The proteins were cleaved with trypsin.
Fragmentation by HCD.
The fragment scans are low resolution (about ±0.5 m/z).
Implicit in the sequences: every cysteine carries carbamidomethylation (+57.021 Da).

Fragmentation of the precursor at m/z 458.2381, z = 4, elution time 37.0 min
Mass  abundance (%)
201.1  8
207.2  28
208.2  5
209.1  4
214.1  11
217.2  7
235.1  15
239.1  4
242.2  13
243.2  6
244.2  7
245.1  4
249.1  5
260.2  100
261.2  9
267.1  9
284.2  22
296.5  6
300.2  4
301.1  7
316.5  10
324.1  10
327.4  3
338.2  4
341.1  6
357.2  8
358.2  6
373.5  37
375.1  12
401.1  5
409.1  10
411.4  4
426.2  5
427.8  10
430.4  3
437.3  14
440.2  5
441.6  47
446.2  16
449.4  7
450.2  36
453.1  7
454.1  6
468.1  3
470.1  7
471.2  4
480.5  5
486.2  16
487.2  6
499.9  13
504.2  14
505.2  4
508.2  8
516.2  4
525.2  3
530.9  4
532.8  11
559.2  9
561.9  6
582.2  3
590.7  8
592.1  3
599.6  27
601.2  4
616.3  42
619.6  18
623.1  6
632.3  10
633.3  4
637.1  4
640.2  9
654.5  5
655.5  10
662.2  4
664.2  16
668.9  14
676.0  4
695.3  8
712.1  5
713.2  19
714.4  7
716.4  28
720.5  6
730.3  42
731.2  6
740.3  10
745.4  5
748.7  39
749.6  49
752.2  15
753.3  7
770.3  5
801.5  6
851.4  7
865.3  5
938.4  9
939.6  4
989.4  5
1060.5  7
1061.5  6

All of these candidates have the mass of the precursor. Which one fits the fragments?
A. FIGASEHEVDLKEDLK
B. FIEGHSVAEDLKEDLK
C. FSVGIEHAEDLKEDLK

C, which is FSVGIEHAEDLKEDLK.

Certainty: very high
Fragment ions:
m/z 260.2: y2
m/z 375.1: y3
m/z 632.3: y5
m/z 745.4: y6
m/z 373.5: y6^2
m/z 989.4: y8
m/z 1060.5: y9
m/z 530.9: y9^2
m/z 748.7: y13^2
m/z 532.8: y14^3
m/z 235.1: b2
m/z 770.3: b7
m/z 242.2: y2-18
m/z 357.2: y3-18
m/z 207.2: a2
m/z 504.2: y4 or b5
m/z 599.6: y10^2 or b11^2
m/z 664.2: y11^2 or b12^2
m/z 1061.5: y9+i